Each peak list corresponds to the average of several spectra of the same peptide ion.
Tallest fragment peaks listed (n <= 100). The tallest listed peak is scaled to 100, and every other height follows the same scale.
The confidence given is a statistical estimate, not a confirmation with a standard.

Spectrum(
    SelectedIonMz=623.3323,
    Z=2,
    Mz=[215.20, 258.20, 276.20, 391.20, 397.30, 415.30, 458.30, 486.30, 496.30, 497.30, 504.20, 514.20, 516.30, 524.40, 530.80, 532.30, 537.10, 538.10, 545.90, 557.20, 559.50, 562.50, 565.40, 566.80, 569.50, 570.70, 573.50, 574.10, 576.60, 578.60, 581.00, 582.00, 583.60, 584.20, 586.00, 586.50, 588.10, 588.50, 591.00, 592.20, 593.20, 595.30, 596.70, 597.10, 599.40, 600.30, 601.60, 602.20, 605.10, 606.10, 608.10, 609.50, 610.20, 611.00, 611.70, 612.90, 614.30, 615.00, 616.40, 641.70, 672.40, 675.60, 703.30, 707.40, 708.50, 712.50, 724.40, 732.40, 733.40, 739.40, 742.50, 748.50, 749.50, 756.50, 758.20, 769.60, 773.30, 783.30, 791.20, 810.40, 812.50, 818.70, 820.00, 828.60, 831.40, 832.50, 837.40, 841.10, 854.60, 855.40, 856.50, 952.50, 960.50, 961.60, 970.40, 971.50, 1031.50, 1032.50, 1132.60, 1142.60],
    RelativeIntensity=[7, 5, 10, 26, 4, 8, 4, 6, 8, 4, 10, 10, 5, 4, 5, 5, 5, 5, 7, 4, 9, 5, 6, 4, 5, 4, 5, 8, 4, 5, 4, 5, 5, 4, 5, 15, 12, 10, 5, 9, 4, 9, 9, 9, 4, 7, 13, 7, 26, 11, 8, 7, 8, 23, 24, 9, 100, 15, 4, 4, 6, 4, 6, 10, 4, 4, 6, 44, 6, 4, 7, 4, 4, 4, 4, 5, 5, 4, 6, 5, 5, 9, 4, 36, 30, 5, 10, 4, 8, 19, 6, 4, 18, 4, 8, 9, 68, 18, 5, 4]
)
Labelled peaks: 276.20: y2 +EK, 391.20: y3 +D, 504.20: y4 +L, 732.40: y6 +DL, 831.40: y7 +V, 960.50: y8 +E, 1031.50: y9 +A, 1132.60: y10 +T, 215.20: b2 +LT, 415.30: b4 +AE, 514.20: b5 +V, 742.50: b7 +DL, 855.40: b8 +L, 970.40: b9 +D, 599.40: y5-H2O, 600.30: y5-NH3, 496.30: b5-H2O, 724.40: b7-H2O, 837.40: b8-H2O, 952.50: b9-H2O, 614.30: precursor-H2O 2+, 733.40: y6 13C, 832.50: y7 13C, 856.50: b8 13C, 961.60: y8 13C, 1032.50: y9 13C
Assignment: LTAEVDLLDEK
Probability correct: 99%
Elemental formula: C54H92N12O21
Monoisotopic mass: 1244.6500 Da
Order taken from the database: D6-L7, E10-K11

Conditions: The sample was prepared from Schizosaccharomyces pombe. For these spectra the fragmentation method was CID. Fragment m/z values are accurate only to about 0.5.